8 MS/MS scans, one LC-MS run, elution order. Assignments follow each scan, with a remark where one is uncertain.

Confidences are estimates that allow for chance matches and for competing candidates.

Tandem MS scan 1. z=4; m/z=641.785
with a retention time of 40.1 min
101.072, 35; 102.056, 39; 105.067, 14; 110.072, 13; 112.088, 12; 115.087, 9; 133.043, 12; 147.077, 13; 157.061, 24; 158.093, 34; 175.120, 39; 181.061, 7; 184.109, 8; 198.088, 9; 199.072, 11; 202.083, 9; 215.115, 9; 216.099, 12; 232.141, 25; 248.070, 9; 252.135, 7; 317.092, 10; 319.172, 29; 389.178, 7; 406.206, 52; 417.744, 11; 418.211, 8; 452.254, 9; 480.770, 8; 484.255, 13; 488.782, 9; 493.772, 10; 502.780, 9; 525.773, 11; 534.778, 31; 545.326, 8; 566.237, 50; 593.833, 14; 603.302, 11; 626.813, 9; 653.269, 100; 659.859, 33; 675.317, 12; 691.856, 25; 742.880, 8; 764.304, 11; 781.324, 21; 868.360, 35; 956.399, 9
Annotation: 101.072 is imm Q | 102.056 is imm E | 110.072 is imm H | 112.088 is imm R-NH3 | 133.043 is imm C(cam) | 158.093 is y1-NH3 | 175.120 is y1 | 198.088 is int SQ-H2O | 202.083 is int SN | 215.115 is y2-NH3 | 216.099 is int SQ | 232.141 is y2 | 248.070 is int SC[+57.0215] | 319.172 is y3 | 389.178 is y4-NH3 | 406.206 is y4 | 484.255 is b6-H3PO4^2 | 534.778 is b7-H3PO4^2 | 566.237 is y5 | 653.269 is y6 | 675.317 is b9-NH3^2 | 691.856 is b10-H3PO4^2 | 764.304 is y7-NH3 | 781.324 is y7 | 868.360 is y8
Shortlist:
- [+229.1629]-M[+15.9949]LHRDS[+79.9663]TISNESSQSC[+57.0215]SSGR: good, 90%
- [+229.1629]-M[+15.9949]LHRDST[+79.9663]ISNESSQSC[+57.0215]SSGR: speculative, 5%
Positional isomers that this scan does not fully resolve.

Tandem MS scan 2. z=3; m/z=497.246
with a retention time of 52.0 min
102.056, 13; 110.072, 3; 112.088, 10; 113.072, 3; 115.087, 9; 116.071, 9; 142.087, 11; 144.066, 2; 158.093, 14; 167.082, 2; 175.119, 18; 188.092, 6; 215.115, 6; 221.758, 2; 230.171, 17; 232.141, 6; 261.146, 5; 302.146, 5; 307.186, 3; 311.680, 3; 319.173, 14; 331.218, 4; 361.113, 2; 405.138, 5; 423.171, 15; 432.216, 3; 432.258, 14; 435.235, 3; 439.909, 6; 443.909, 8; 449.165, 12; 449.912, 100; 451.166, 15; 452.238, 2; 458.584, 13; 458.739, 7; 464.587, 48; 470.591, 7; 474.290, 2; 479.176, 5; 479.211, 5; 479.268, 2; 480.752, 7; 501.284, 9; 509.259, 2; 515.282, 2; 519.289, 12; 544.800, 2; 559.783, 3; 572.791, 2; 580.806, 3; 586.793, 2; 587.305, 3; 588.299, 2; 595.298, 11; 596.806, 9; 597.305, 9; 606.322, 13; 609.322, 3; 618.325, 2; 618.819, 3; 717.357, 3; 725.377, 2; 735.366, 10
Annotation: 102.056 is imm E | 112.088 is imm R-NH3 | 158.093 is y1-NH3 | 175.119 is y1 | 215.115 is y2-NH3 | 230.171 is whole tag | 232.141 is y2 | 302.146 is y3-NH3 | 319.173 is y3 | 331.218 is b1 | 432.258 is y4 | 464.587 is prec-H3PO4^3 | 480.752 is b7-H3PO4^2 | 501.284 is b3-H3PO4 | 519.289 is y5 | 580.806 is b9-H3PO4^2 | 606.322 is y6 | 609.322 is b10-H3PO4^2 | 717.357 is y7-H2O | 735.366 is y7
Shortlist:
- [+229.1629]-TT[+79.9663]SRESSLSGR: fair, 70%
- [+229.1629]-TTS[+79.9663]RESSLSGR: speculative, 15%
- [+229.1629]-T[+79.9663]TSRESSLSGR: speculative, 10%
Positional isomers that this scan does not fully resolve.

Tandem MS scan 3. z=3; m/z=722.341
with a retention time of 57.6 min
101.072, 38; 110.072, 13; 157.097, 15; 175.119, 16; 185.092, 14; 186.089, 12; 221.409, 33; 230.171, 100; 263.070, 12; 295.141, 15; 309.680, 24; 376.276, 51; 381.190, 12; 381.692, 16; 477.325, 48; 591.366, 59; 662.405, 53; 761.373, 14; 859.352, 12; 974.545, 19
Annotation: 101.072 is imm Q | 157.097 is int PS-CO | 185.092 is int PS | 186.089 is int GQ | 230.171 is whole tag | 263.070 is int DM[+15.9949] | 376.276 is y1 | 477.325 is y2 | 591.366 is y3 | 662.405 is y4 | 761.373 is b5-H3PO4 | 859.352 is b5 | 974.545 is y7
Shortlist:
- [+229.1629]-SM[+15.9949]S[+79.9663]LDM[+15.9949]GQPSQANTK[+229.1629]: tentative, 50%
- [+229.1629]-S[+79.9663]M[+15.9949]SLDM[+15.9949]GQPSQANTK[+229.1629]: tentative, 40%
Positional isomers that this scan does not fully resolve.

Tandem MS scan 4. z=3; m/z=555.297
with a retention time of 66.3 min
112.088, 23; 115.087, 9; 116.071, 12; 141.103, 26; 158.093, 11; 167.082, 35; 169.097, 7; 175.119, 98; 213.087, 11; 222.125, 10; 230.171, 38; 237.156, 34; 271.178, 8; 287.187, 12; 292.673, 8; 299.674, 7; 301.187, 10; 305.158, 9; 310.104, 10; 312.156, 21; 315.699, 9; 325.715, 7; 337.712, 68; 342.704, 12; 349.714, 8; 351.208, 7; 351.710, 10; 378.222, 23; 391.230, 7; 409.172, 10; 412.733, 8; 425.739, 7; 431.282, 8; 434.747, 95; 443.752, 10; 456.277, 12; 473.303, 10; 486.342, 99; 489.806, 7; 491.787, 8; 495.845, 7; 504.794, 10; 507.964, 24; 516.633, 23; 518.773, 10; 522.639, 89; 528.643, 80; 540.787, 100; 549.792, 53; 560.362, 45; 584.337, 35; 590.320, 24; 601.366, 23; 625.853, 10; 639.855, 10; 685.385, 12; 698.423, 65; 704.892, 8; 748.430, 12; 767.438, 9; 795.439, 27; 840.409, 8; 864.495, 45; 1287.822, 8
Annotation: 112.088 is imm R-NH3 | 158.093 is y1-NH3 | 175.119 is y1 | 213.087 is int PD | 230.171 is whole tag | 237.156 is b2^2 | 271.178 is y2-NH3 | 292.673 is b3-NH3^2 | 301.187 is b3^2 | 312.156 is int PDV | 342.704 is b4-H2O^2 | 349.714 is y6^2 | 351.710 is b4^2 | 391.230 is b5-H2O^2 | 434.747 is b6-H3PO4^2 | 456.277 is b2-NH3 | 473.303 is b2 | 486.342 is y4 | 522.639 is prec-H3PO4^3 | 540.787 is b8-H3PO4^2 | 584.337 is b3-NH3 | 590.320 is b9-H3PO4^2 | 601.366 is b3 | 639.855 is b10-H3PO4^2 | 685.385 is b4-NH3 | 698.423 is y6 | 767.438 is y7-H3PO4 | 864.495 is y8-H3PO4
Shortlist:
- [+229.1629]-SRQTPS[+79.9663]PDVVLR: firm, 98%

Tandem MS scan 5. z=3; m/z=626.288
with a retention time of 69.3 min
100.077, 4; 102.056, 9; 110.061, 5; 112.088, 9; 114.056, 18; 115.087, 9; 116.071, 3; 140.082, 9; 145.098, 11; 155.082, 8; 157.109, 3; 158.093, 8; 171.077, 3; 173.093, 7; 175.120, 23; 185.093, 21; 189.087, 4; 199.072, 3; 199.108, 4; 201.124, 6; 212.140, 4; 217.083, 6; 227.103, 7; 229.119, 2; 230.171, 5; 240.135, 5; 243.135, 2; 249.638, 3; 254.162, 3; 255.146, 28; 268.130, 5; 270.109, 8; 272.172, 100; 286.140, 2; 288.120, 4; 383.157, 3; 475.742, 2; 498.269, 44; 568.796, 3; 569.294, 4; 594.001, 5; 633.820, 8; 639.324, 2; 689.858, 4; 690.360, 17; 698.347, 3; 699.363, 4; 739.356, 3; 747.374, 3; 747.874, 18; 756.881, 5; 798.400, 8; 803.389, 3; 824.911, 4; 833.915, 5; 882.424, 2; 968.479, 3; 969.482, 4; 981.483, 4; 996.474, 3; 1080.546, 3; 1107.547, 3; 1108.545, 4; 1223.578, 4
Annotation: 102.056 is imm E | 112.088 is imm R-NH3 | 114.056 is b1 | 145.098 is int AT-CO | 155.082 is int AT-H2O | 157.109 is y1-H2O | 158.093 is y1-NH3 | 173.093 is int AT | 175.120 is y1 | 185.093 is b2 | 189.087 is int TD-CO | 199.072 is int TD-H2O | 199.108 is int EP-CO | 201.124 is int DL-CO | 217.083 is int TD | 227.103 is int EP | 229.119 is int DL | 243.135 is int LE | 249.638 is y4^2 | 254.162 is y2-H2O | 255.146 is y2-NH3 | 268.130 is b3-H2O | 270.109 is int ATD-H2O | 272.172 is y2 | 286.140 is b3 | 288.120 is int ATD | 383.157 is b4-H2O | 498.269 is y4 | 568.796 is y10-H3PO4^2 | 569.294 is y10-H3PO4^2 iso1 | 689.858 is y12-H3PO4^2 | 698.347 is y6 | 747.374 is y13-H3PO4^2
Shortlist:
- [+42.0106]-AATDLERVS[+79.9663]NAEPEPR: firm, 99%

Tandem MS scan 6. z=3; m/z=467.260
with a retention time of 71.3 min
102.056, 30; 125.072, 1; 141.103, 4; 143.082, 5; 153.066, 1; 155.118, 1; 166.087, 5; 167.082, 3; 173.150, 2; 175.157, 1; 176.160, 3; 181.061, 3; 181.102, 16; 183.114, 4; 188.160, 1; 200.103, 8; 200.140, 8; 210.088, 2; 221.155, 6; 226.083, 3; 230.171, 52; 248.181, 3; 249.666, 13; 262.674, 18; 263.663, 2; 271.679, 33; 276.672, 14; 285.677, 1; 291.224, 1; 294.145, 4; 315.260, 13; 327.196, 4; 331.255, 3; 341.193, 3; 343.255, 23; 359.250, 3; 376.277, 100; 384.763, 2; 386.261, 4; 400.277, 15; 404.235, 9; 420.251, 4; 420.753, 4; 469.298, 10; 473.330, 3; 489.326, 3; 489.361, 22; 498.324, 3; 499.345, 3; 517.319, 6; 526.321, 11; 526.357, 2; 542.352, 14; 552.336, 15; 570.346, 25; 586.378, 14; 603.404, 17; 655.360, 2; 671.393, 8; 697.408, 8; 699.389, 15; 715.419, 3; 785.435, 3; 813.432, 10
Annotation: 102.056 is imm E | 230.171 is whole tag | 315.260 is a1 | 343.255 is b1 | 359.250 is y1-NH3 | 376.277 is y1 | 400.277 is b2 | 469.298 is b3-H3PO4 | 489.361 is y2 | 570.346 is b4-H3PO4 | 586.378 is y3-NH3 | 603.404 is y3 | 699.389 is b5-H3PO4 | 715.419 is y4-NH3 | 813.432 is b6-H3PO4
Shortlist:
- [+229.1629]-IGS[+79.9663]TENLK[+229.1629]: good, 85%
- [+229.1629]-IGST[+79.9663]ENLK[+229.1629]: speculative, 10%
Positional isomers that this scan does not fully resolve.

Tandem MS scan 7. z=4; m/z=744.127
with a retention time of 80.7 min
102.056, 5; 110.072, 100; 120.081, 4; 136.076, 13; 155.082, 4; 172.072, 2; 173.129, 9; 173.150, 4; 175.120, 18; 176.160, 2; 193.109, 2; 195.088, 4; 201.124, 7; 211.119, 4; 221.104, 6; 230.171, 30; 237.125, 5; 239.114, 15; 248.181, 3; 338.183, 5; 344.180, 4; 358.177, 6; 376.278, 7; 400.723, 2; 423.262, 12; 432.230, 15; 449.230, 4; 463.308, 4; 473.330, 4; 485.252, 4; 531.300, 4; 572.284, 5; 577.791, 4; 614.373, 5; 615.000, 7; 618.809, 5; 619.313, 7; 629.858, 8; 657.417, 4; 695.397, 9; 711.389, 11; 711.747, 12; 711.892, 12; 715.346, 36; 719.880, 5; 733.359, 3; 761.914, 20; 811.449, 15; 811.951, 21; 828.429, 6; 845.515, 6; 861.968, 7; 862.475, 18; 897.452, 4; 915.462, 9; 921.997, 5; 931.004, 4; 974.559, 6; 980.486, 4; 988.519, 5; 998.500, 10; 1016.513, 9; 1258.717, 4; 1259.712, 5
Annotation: 102.056 is imm E | 110.072 is imm H | 136.076 is imm Y | 172.072 is int GN | 173.129 is int IS-CO | 175.120 is y1 | 201.124 is int IS | 211.119 is int TH-CO | 221.104 is int TH-H2O | 230.171 is whole tag | 239.114 is int TH | 338.183 is int HTV | 423.262 is y6^2 | 432.230 is b2 | 531.300 is b3 | 629.858 is y10^2 | 711.389 is y11^2 | 711.892 is y11^2 iso1 | 715.346 is b5-H3PO4 | 761.914 is y12^2 | 811.449 is y13^2 | 811.951 is y13^2 iso1 | 828.429 is b6-H3PO4 | 845.515 is y6 | 861.968 is y14^2 | 915.462 is b7-H3PO4 | 921.997 is y15-NH3^2 | 974.559 is y7 | 1016.513 is b8-H3PO4 | 1258.717 is y10 | 1259.712 is y10 iso1
Shortlist:
- [+229.1629]-SDVS[+79.9663]DISTHTVTYGNIEGNAAK[+229.1629]R: good, 85%
- [+229.1629]-SDVSDIS[+79.9663]THTVTYGNIEGNAAK[+229.1629]R: speculative, 10%
Positional isomers that this scan does not fully resolve.

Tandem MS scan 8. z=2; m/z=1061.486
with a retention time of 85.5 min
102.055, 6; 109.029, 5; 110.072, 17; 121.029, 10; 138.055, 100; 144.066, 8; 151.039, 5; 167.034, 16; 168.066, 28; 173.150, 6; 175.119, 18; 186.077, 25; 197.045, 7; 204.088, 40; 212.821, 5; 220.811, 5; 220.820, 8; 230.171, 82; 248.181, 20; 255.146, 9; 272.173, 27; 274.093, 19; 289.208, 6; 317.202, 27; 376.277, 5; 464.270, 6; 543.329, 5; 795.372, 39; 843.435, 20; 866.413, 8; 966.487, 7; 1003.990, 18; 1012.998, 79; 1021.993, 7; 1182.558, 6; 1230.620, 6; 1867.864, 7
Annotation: 102.055 is imm E | 175.119 is y1 | 230.171 is whole tag | 255.146 is y2-NH3 | 272.173 is y2 | 289.208 is a1 | 317.202 is b1 | 464.270 is b2 | 543.329 is y5 | 795.372 is b5 | 843.435 is y9-H3PO4 | 866.413 is b6
Shortlist:
- [+229.1629]-SFSEDAVTDS[+79.9663]SGSGTLPR: speculative, 35%
- [+229.1629]-SFSEDAVTDSSGS[+79.9663]GTLPR: speculative, 30%
- [+229.1629]-SFSEDAVTDSS[+79.9663]GSGTLPR: speculative, 20%
Positional isomers that this scan does not fully resolve.

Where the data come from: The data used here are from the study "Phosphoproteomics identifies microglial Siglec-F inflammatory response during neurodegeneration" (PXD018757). This one is from Mus musculus. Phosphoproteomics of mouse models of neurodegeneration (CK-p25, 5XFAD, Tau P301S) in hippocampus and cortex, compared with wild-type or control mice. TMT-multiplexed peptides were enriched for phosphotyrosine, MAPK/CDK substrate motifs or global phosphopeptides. Experimental condition: method: TMT labelled, phosphopeptide enrichment, LC-MS/MS. Digestion enzyme: trypsin. The technique used to fragment the peptides was HCD.